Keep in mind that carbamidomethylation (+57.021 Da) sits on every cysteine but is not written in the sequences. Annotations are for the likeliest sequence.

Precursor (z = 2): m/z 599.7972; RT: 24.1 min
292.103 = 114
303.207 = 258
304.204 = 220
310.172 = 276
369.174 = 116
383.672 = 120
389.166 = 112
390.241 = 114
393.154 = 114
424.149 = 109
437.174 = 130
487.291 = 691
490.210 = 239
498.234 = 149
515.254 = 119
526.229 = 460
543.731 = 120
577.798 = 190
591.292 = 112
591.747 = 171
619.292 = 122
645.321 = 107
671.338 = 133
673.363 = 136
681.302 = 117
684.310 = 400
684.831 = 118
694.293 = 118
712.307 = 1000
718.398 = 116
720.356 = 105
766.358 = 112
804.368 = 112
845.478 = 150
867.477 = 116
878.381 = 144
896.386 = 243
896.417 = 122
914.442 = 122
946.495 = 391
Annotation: y3 at 303.207, internal DTTA at 389.166, y4 at 390.241, b4-18 at 437.174, y5 at 487.291, b9(2+) at 498.234, b5 at 526.229, prec-17(2+) at 591.292, y6 at 673.363, a6 at 684.310, b6-18 at 694.293, b6 at 712.307, b8-18 at 878.381, b8 at 896.386, y9 at 946.495
Sequences that fit: {"HDTTAWPSVGK": 0.99}
PTMs: none
Precursor mass error: +1.7 ppm
Share of listed intensity explained: 56%
Bonds covered: 6 of 10
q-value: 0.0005
Stretches of unproven order: H1-D2, T3-A5, G10-K11

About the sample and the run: Origin (species): Adineta vaga. Recorded for this sample: material: whole animal soluble protein extract. The sample was digested using trypsin. The data come from timsTOF Pro.